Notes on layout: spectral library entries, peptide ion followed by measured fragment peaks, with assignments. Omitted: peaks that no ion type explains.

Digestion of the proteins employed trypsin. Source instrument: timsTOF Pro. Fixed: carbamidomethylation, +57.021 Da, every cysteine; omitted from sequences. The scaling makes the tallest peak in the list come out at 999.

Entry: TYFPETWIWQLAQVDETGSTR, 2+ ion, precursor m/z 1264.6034
739.322, 20 [b6];
765.332, 55 [y7];
864.404, 17 [y8];
925.405, 11 [b7];
992.469, 75 [y9];
1038.486, 47 [b8];
1063.511, 19 [y10];
1176.596, 11 [y11];
1224.571, 13 [b9];
1352.635, 13 [b10];
2117.025, 180 [y18];
2528.205, 999 [precursor]
Estimated confidence: 0.99

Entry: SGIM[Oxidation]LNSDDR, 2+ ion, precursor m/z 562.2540
258.144, 56 [b3];
290.142, 64 [y2];
405.179, 134 [b4];
462.196, 47 [int(M[Oxidation]LNS)];
474.194, 72 [y4-H2O];
492.205, 139 [y4];
518.261, 55 [b5];
589.221, 247 [y5-NH3];
606.243, 716 [y5];
701.315, 61 [b7-H2O];
719.326, 977 [b7];
802.364, 999 [y7-CH4SO];
866.367, 336 [y7];
915.453, 79 [y8-CH4SO]
Estimated confidence: 0.99

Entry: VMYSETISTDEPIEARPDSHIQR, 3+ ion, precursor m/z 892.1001
481.209, 12 [b4];
610.250, 27 [b5];
640.349, 12 [y5];
693.292, 21 [b6-H2O];
711.299, 29 [b6];
806.373, 39 [b7-H2O];
824.385, 47 [b7];
911.414, 12 [b8];
1097.543, 31 [y19^2];
1418.750, 56 [y12];
1547.786, 15 [y13];
1662.814, 31 [y14];
1763.872, 99 [y15];
1832.890, 22 [y16-H2O];
1850.901, 269 [y16];
1963.978, 70 [y17];
2065.031, 129 [y18];
2194.082, 77 [y19];
2281.109, 127 [y20];
2426.155, 19 [y21-H2O];
2444.171, 285 [y21];
2575.221, 56 [y22];
2674.280, 999 [precursor]
Estimated confidence: 0.99